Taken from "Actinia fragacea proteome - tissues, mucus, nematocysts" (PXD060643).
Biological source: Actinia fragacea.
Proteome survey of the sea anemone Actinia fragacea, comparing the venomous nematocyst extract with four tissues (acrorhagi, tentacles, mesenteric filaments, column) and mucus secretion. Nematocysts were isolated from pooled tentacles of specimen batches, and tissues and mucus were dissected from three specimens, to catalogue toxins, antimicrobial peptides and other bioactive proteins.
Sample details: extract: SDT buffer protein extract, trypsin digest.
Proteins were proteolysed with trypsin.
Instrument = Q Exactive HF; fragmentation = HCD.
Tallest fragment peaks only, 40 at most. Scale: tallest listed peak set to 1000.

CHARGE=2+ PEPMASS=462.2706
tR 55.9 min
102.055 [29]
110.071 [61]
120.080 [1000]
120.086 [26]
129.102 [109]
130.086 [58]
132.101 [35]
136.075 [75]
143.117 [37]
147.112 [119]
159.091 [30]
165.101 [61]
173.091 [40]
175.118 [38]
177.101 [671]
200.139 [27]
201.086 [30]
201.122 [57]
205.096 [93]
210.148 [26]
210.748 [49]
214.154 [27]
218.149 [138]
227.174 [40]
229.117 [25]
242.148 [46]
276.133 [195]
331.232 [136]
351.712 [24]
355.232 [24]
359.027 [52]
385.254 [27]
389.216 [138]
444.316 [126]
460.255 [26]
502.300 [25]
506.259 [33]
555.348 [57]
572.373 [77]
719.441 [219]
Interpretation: GFFQILAK, 99%
Modifications: none
Molecular formula: C46H70N10O10
Calculated mass: 922.5276 Da
Intensity explained: 83%
Protein: Aminopeptidase W07G4.4 (LOC116302420, A0A6P8IMG4)
Neutral mass: 922.527 Da
Peaks accounted for:
102.055 [29] ?
110.071 [61] ?
120.080 [1000] imm F
120.086 [26] ?
129.102 [109] y1-H2O
130.086 [58] y1-NH3
132.101 [35] ?
136.075 [75] ?
143.117 [37] ?
147.112 [119] y1
159.091 [30] ?
165.101 [61] ?
173.091 [40] ?
175.118 [38] ?
177.101 [671] a2
200.139 [27] y2-H2O
201.086 [30] ?
201.122 [57] y2-NH3
205.096 [93] b2
210.148 [26] ?
210.748 [49] ?
214.154 [27] internal QI-CO
218.149 [138] y2
227.174 [40] internal IL
229.117 [25] ?
242.148 [46] internal QI
276.133 [195] internal FQ
331.232 [136] y3
351.712 [24] y6-NH3(2+)
355.232 [24] internal QIL
359.027 [52] ?
385.254 [27] ?
389.216 [138] internal FQI
444.316 [126] y4
460.255 [26] ?
502.300 [25] internal FQIL
506.259 [33] ?
555.348 [57] y5-NH3
572.373 [77] y5
719.441 [219] y6